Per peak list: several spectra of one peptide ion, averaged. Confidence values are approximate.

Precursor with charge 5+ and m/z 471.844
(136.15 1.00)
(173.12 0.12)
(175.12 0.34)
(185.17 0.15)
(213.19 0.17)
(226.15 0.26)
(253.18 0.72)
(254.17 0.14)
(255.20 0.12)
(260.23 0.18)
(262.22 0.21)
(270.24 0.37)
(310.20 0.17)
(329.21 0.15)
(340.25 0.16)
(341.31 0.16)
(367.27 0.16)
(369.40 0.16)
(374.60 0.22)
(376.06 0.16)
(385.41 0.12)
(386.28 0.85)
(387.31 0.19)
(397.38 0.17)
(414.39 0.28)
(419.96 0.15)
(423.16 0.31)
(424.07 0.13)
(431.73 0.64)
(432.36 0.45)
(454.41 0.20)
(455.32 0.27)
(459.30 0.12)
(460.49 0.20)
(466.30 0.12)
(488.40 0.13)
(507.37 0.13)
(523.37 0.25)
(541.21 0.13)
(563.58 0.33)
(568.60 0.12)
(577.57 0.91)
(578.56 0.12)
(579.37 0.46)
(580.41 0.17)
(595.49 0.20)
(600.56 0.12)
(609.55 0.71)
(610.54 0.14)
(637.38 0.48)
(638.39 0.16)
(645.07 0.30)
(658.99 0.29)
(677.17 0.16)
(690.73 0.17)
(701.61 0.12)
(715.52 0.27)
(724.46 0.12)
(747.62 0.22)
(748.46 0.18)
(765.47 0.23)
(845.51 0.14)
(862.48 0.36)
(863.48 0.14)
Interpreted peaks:
| m/z | ion |
|---|---|
| 175.12 | y1 |
| 329.21 | y3 |
| 386.28 | y4 |
| 523.37 | y5 |
| 262.22 | y5++ |
| 637.38 | y6 |
| 765.47 | y7 |
| 862.48 | y8 |
| 431.73 | y8++ |
| 270.24 | b2 |
| 367.27 | b3 |
| 579.37 | b5 |
| 414.39 | b7++ |
| 609.55 | b10++ |
| 747.62 | b12++ |
| 253.18 | b2-NH3 |
| 136.15 | imm. Y |
| 387.31 | y4 13C |
| 580.41 | b5 13C |
| 863.48 | y8 13C |
Assignment: LRPPDTM(+15.99)RPHYLPQNHGGPR
Probability correct: 99%
Alternatives: none close
Calculated mass: 2354.1815 Da
Backbone bonds with an ion: 12 of 19
Stretches of unproven order: L1-R2, P4-D5, T6-M7, R8-H10, Y11-L12, G18-P19

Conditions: Species sampled: Zea mays. Fragmentation technique: HCD. Fragment tolerance: 0.5 m/z.